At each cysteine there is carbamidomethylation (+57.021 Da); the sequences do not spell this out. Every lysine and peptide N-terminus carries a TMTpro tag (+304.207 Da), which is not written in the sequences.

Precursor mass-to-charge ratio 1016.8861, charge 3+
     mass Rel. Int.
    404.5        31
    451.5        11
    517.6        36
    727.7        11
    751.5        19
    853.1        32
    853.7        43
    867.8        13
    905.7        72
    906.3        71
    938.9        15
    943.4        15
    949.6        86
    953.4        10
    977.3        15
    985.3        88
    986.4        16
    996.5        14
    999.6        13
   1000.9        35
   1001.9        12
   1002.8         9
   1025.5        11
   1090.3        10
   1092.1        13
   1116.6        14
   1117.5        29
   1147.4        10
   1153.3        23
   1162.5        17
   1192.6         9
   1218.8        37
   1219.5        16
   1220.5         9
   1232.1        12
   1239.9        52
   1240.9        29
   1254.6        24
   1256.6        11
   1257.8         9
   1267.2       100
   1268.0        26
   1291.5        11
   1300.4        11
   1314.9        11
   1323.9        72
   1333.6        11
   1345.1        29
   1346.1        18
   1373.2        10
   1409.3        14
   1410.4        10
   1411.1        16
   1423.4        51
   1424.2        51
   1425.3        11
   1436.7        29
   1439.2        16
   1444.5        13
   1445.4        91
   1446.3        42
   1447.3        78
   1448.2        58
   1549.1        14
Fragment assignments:
404.5: b1
451.5: y1
517.6: b2
727.7: b4
853.1: y13++
867.8: y5 or b6-H2O
905.7: b15++
938.9: y6
1000.9: b7
1001.9: b7 13C
1025.5: y17++
1092.1: b19++
1192.6: b21++
1239.9: y9
1240.9: y9 13C
1256.6: b22++
1549.1: y12
Suggested sequence: VLPLSADTAGDRPPDSLTASNQSK - almost certain
Modified residues: only the fixed ones | Formula: C118[13C]14H220N32[15N]4O45 | Intensity explained: 23% | Bonds covered: 12 of 23 | Protein's organism: Homo sapiens | Residues the ladder does not order: P3-L4, S5-D7, T8-D11, P13-D15, S16-T18, S20-N21

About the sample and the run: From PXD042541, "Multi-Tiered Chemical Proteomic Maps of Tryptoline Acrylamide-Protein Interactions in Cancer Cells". Source organism: Homo sapiens. The sample: strain: Ramos; material: cells. Protease: trypsin. Fragment ions were generated by CID. MS2 resolution: low (0.5 m/z tolerance).